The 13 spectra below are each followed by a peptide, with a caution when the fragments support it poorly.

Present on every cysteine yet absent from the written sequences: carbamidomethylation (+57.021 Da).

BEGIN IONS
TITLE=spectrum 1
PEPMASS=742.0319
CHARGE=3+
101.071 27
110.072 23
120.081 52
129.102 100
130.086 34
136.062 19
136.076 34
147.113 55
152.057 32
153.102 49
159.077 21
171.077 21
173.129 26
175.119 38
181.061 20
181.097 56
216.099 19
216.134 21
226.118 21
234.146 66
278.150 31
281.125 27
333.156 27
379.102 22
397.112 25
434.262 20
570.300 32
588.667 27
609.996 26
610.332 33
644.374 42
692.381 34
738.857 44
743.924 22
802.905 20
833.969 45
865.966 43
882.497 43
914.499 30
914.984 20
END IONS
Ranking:
* QST(ph)PPM(ox)AQPTRPVFGVSLSK (confidence 0.80)
* QS(ph)TPPM(ox)AQPTRPVFGVSLSK (confidence 0.10)
Same sequence; the site is what is uncertain.
What each peak is, taking the likeliest candidate:
ion	m/z
y1	147.11
y2	234.15
y4	434.26
y12^2	644.37
y14^2	743.92
y16^2	865.97
y17^2	914.50
y17^3	610.00
b2	216.10
b3	397.11
y1-18	129.10
y1-17	130.09
y2-18	216.13
y16-64^2	833.97
y17-64^2	882.50
b3-18	379.10
a1	101.07
imm. F	120.08
y17^3+i	610.33

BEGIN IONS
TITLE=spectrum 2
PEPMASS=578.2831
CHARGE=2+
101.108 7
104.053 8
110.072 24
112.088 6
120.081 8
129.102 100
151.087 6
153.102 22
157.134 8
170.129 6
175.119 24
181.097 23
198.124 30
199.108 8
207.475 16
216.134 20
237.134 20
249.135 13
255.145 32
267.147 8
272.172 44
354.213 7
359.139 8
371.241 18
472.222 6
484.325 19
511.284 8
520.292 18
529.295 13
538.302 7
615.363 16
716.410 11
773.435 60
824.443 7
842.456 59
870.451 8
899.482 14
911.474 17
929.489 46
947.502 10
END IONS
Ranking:
* KSS(ph)GTMIVPR (confidence 0.98)
Modifications: phosphorylation on S3
Formula: C45H83N14O17PS
Monoisotopic mass: 1154.5519 Da
Precursor error: -0.2 ppm
What each peak is:
ion	m/z
y1	175.12
y2	272.17
y3	371.24
y4	484.33
y5	615.36
y6	716.41
y7	773.44
b2	216.13
y2-17	255.15
y3-17	354.21
y8-98	842.46
y9-98	929.49
b2-18	198.12
b2-17	199.11
a1	101.11
p-98^2	529.30
imm. M	104.05
imm. R-17	112.09

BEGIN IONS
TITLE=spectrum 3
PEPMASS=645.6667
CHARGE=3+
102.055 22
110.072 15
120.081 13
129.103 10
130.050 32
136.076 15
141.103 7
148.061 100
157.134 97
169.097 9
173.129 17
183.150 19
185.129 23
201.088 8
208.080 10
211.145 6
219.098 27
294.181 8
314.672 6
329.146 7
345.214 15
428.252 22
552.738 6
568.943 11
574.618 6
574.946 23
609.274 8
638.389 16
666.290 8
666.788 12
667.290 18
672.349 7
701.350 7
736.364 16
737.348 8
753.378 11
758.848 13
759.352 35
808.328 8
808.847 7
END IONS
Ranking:
* AISGTTPIASSNVPLT(ph)PTK (confidence 0.90)
Modifications: phosphorylation on T16
Formula: C81H140N21O31P
Monoisotopic mass: 1933.9762 Da
Precursor error: +1.1 ppm
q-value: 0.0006
What each peak is:
ion	m/z
y3	345.21
y6	736.36
y14^2	753.38
b2	185.13
y1-18	129.10
y4-98	428.25
y6-98	638.39
a2	157.13

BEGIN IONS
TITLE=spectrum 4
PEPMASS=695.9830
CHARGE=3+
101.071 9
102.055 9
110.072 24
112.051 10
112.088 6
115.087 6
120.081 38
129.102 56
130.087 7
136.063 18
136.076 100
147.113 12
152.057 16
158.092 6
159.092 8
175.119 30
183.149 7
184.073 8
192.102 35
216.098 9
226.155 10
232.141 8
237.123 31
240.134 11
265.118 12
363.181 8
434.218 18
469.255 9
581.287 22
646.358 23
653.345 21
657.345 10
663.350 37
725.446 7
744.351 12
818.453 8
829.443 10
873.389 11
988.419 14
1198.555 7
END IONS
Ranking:
* YTSQKLS(ph)PLDEYFAMGR (confidence 0.90)
* YTS(ph)QKLSPLDEYFAMGR (confidence 0.10)
Same sequence; the site is what is uncertain.
Modifications: phosphorylation on S7
Formula: C90H137N22O31PS
Monoisotopic mass: 2084.9278 Da
Precursor error: -0.3 ppm
What each peak is, taking the likeliest candidate:
ion	m/z
y1	175.12
y2	232.14
y3	363.18
y4	434.22
y5	581.29
y6	744.35
y7	873.39
y8	988.42
y10	1198.56
b2	265.12
y1-17	158.09
a2	237.12
internal SQ	216.10
imm. Q	101.07
imm. E	102.06
imm. R-17	112.09
imm. F	120.08
imm. Y	136.08

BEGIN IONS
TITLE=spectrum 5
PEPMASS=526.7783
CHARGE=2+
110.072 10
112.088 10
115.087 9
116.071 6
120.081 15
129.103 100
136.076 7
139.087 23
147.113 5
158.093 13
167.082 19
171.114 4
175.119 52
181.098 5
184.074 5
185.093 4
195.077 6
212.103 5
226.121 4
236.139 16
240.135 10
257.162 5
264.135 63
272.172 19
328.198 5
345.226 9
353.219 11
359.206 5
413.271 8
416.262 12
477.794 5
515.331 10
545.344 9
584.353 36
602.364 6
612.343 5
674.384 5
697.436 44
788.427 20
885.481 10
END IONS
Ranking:
* (ac)-SKIS(ph)VAAVR (confidence 0.95)
Modifications: acetylation on the N-terminus and phosphorylation on S4
Formula: C42H78N13O16P
Monoisotopic mass: 1051.5427 Da
Precursor error: -0.6 ppm
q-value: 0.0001
What each peak is:
ion	m/z
y1	175.12
y3	345.23
y4	416.26
y5	515.33
y1-17	158.09
y2-17	257.16
y3-17	328.20
y6-98	584.35
y7-98	697.44
y8-98^2	413.27
b2-18	240.14
b3-18	353.22
p-98^2	477.79
imm. R-17	112.09

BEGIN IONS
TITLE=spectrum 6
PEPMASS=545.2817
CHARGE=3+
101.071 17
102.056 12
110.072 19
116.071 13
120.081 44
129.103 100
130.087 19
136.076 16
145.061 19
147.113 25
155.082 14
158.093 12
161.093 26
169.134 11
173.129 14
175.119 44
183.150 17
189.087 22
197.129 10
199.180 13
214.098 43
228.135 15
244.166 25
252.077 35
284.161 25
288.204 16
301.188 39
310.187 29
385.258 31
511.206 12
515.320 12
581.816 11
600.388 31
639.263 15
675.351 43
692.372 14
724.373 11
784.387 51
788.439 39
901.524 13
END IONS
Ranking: no peptide assigned

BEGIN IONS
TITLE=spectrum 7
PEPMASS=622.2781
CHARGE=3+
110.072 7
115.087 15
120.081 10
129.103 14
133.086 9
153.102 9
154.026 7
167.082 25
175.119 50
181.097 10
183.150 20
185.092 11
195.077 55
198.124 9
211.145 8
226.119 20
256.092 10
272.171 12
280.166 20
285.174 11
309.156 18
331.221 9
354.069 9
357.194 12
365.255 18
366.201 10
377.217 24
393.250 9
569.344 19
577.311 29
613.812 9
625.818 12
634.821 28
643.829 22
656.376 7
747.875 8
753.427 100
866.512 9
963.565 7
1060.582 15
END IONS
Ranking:
* DGT(ph)PQPLTEDERDRR (confidence 0.90)
Modifications: phosphorylation on T3
Formula: C71H118N25O32P
Monoisotopic mass: 1863.8112 Da
Precursor error: +0.7 ppm
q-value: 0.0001
What each peak is:
ion	m/z
y1	175.12
y2	331.22
y5^2	366.20
y10^2	643.83
b3	354.07
y5-18^2	357.19
y10-18^2	634.82
y12-17^2	747.88
b3-98	256.09

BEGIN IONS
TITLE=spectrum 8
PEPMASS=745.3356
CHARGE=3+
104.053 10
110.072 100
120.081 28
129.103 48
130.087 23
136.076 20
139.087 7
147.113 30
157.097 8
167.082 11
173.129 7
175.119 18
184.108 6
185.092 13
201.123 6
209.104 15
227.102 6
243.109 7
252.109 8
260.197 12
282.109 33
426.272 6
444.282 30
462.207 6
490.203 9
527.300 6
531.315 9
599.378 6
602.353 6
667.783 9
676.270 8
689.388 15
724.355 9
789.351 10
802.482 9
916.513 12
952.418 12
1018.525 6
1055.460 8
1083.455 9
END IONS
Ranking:
* S(ph)PDAHADLYMHNLSASPSLK (confidence 0.99)
Modifications: phosphorylation on S1
Formula: C93H145N26O34PS
Monoisotopic mass: 2232.9875 Da
Precursor error: -1.1 ppm
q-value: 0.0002
What each peak is:
ion	m/z
y1	147.11
y2	260.20
y4	444.28
y5	531.32
y6	602.35
y7	689.39
y9	916.51
y1-18	129.10
y1-17	130.09
y4-18	426.27
b2-98	167.08
b3-98	282.11
b5-98	490.20
b7-98	676.27
b8-98	789.35
b9-98	952.42
b10-98	1083.46
b12-98^2	667.78
internal SP-28	157.10
internal LS-28	173.13
internal SP	185.09
internal LS	201.12
internal AH	209.10
internal HN	252.11
imm. M	104.05
imm. H	110.07
imm. Y	136.08

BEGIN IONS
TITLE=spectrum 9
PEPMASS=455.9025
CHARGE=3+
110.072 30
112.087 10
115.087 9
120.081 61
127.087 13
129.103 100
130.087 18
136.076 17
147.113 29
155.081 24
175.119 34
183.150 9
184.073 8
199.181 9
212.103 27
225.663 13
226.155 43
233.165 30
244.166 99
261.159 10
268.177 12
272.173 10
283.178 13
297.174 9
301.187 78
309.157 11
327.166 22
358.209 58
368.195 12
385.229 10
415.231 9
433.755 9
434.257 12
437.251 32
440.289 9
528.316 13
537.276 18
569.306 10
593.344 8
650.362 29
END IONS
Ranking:
* KRPLDAM(ox)LT(ph)PK (confidence 0.90)
Modifications: oxidation on M7 and phosphorylation on T9
Formula: C56H101N16O19PS
Monoisotopic mass: 1364.6887 Da
Precursor error: -2.2 ppm
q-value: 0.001
What each peak is:
ion	m/z
y1	147.11
y2	244.17
y1-18	129.10
y1-17	130.09
y2-18	226.16
y4-98	440.29
b2-17	268.18
b5-17	593.34
b5-17^2	297.17
imm. R-17	112.09

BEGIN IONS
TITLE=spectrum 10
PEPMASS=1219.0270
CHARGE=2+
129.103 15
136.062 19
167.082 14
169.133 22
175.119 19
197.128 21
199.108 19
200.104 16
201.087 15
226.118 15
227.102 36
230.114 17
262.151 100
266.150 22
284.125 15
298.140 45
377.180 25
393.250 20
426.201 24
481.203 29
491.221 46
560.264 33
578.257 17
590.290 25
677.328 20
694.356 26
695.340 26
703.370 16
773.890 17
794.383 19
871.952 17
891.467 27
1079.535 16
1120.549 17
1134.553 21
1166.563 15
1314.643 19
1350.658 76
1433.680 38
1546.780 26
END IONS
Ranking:
* EATQS(ph)PVLT(ph)PSSSTSTLVNDSR (confidence 0.80)
* EAT(ph)QSPVLT(ph)PSSSTSTLVNDSR (confidence 0.15)
Same sequence; the site is what is uncertain.
What each peak is, taking the likeliest candidate:
ion	m/z
y1	175.12
y2	262.15
y3	377.18
y4	491.22
y5	590.29
y6	703.37
y10	1079.54
y11	1166.56
y13	1350.66
b2	201.09
y14-98	1433.68
y15-98	1546.78
y15-98^2	773.89
y17-98^2	871.95
b3-18	284.13
b7-98	695.34
internal PV-28	169.13
internal PV	197.13
internal TQ	230.11

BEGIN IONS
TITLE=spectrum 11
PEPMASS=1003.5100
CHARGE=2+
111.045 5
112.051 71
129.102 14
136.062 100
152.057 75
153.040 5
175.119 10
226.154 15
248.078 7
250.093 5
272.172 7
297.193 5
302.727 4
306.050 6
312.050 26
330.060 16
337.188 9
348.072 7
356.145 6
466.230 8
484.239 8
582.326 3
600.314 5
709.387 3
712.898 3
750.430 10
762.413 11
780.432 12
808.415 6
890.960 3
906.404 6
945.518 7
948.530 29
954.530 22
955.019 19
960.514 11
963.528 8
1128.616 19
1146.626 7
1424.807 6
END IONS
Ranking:
* KPEEPKAPT(ph)PTPAPAAAPR (confidence 0.99)
Modifications: phosphorylation on T9
Formula: C86H141N24O29P
Monoisotopic mass: 2005.0034 Da
Precursor error: +1.0 ppm
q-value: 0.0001
What each peak is:
ion	m/z
y1	175.12
y2	272.17
y6	582.33
y8	750.43
y10	948.53
b2	226.15
b4	484.24
b6	709.39
b7	780.43
y12-98	1128.62
y15-98	1424.81
y15-98^2	712.90
b3-18	337.19
b4-18	466.23
b7-18	762.41
b9-98	960.51
p-98^2	954.53
internal PKA	297.19
internal PEE	356.15

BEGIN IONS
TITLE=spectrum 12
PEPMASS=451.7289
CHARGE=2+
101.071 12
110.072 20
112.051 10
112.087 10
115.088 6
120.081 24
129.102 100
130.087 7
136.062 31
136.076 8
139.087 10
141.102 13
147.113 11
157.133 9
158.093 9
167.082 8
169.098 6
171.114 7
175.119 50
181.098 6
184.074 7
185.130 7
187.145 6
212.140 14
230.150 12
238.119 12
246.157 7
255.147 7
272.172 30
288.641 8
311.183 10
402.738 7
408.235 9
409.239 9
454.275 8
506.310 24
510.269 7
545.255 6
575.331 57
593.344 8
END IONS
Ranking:
* TKS(ph)FLAR (confidence 0.90)
* T(ph)KSFLAR (confidence 0.10)
Same sequence; the site is what is uncertain.
Modifications: phosphorylation on S3
Formula: C37H64N11O13P
Monoisotopic mass: 901.4423 Da
Precursor error: +1.1 ppm
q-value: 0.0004
What each peak is, taking the likeliest candidate:
ion	m/z
y1	175.12
y2	246.16
y4	506.31
b2	230.15
y1-17	158.09
y5-98	575.33
b2-18	212.14
p-98^2	402.74
imm. R-17	112.09
imm. F	120.08

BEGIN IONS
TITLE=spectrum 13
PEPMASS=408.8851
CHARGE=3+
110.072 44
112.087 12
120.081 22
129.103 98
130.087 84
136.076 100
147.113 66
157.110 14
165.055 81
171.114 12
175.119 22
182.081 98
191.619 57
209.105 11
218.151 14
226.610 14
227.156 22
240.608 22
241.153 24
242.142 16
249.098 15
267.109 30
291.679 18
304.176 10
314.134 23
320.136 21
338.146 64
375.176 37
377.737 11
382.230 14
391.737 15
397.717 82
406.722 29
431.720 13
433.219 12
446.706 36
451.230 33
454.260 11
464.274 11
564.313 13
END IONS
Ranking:
* RRTS(ph)VSLPTK (confidence 0.60)
* RRT(ph)SVSLPTK (confidence 0.20)
Same sequence; the site is what is uncertain.
What each peak is, taking the likeliest candidate:
ion	m/z
y1	147.11
b2^2	157.11
y1-18	129.10
y1-17	130.09
b4-98^2	242.14
b5-98^2	291.68
b6-18^2	375.18
b7-98^2	391.74
b7-18^2	431.72
imm. R-17	112.09

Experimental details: The origin of the sample is Neurospora crassa. Peptides were generated by digestion with trypsin. For these measurements the instrument was Q Exactive.